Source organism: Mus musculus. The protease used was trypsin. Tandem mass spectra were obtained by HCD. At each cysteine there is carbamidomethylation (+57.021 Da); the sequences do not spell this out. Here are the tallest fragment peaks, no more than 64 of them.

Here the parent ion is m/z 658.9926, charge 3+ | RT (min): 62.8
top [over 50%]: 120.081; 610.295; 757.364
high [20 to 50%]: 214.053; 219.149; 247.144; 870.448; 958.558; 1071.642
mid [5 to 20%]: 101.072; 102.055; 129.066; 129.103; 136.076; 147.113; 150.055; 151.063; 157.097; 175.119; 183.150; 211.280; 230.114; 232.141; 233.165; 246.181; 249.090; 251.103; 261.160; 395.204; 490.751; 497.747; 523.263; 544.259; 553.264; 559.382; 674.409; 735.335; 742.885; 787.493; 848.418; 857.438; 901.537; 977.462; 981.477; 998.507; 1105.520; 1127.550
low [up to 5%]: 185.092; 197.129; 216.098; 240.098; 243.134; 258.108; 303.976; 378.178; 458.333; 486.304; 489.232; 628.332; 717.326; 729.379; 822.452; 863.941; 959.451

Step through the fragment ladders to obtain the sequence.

Precursor m/z = 658.9926, charge = 3+, neutral mass = 1973.956 Da.

The y ions, taken from the C-terminus, build up from water plus a proton (19.018):
y1 175.119: +156.101 = R
y2 232.141: +57.022 = G
y3 395.204: +163.063 = Y
y4 523.263: +128.059 = Q
y5 610.295: +87.032 = S
y6 757.364: +147.069 = F
y7 870.448: +113.084 = L/I
y8 998.507: +128.059 = Q
y9 1127.550: +129.043 = E
Interval from the last y ion to the full peptide (MH+): 847.41 = residues left unassigned

b series read N-terminus first; origin at a proton (1.007):
b2 249.090: +248.083 = maybe M(+15.99) + T; order not shown
b(n) 735.335: +486.245 = residues left unassigned
b(n) 848.418: +113.083 = L/I
b(n) 977.462: +129.044 = E
b(n) 1105.520: +128.058 = Q

Together the steps give [248.083 Da][486.245 Da]LEQLFSQYGR, with each open stretch written as its mass. I and L are not distinguished.

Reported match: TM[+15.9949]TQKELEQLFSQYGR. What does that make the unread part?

The gap of 248.083 is TM[+15.9949], calculated 248.083.
The gap of 486.245 is TQKE, calculated 486.244.
Calculated mass 1973.952 Da; observed 1973.956 Da.

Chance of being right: 99%
What each peak is:
m/z 101.072: Imm-Q
m/z 102.055: Imm-E
m/z 120.081: Imm-F
m/z 136.076: Imm-Y
m/z 175.119: y1
m/z 185.092: b2-CH4SO
m/z 216.098: internal SQ
m/z 230.114: internal TQ
m/z 232.141: y2
m/z 233.165: internal LF-CO
m/z 240.098: internal EQ-H2O
m/z 243.134: internal EL
m/z 249.090: b2
m/z 258.108: internal EQ
m/z 261.160: internal LF
m/z 378.178: y3-NH3
m/z 395.204: y3
m/z 489.232: b8++
m/z 490.751: y8-H2O++
m/z 523.263: y4
m/z 544.259: b9-H2O++
m/z 553.264: b9++
m/z 610.295: y5
m/z 717.326: b6-H2O
m/z 735.335: b6
m/z 757.364: y6
m/z 848.418: b7
m/z 863.941: y14++
m/z 870.448: y7
m/z 959.451: b8-H2O
m/z 977.462: b8
m/z 981.477: y8-NH3
m/z 998.507: y8
m/z 1105.520: b9
m/z 1127.550: y9